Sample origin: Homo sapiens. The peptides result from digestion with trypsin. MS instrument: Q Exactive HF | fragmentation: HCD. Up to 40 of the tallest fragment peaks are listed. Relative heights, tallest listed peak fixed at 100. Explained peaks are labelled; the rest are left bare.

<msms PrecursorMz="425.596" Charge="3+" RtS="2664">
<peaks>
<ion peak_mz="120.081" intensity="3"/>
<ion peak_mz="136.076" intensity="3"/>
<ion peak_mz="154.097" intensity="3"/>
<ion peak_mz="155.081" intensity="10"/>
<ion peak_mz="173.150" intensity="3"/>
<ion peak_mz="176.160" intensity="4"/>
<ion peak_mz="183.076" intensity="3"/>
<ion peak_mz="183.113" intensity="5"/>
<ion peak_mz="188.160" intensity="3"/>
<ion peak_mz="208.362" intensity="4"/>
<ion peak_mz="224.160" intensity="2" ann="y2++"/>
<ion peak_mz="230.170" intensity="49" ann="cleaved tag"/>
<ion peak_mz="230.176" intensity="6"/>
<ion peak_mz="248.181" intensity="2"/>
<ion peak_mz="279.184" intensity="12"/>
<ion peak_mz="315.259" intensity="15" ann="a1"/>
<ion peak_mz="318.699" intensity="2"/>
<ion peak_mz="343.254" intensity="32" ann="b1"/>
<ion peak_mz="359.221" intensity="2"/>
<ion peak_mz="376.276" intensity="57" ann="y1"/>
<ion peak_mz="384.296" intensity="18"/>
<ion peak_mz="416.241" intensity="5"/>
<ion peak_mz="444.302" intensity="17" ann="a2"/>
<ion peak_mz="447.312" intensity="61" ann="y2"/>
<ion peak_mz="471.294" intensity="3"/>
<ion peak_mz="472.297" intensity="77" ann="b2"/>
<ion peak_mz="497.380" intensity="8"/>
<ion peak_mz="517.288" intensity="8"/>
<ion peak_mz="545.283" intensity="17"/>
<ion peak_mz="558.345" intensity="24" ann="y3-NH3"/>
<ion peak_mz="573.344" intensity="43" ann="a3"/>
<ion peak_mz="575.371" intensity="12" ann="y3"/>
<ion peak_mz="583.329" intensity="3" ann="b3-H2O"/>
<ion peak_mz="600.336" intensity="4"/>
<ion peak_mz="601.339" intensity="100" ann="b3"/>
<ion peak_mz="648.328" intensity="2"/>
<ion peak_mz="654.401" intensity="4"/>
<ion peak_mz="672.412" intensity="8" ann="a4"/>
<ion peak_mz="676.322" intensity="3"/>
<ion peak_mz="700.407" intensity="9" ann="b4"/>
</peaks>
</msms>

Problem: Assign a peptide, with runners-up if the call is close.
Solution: (+229.16)-LEEVQAK(+229.16)
Est. probability: 0.99

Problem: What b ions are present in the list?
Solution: b1, b2, b3 and b4.

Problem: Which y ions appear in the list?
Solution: y1, y2 and y3.

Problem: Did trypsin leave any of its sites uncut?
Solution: There are none.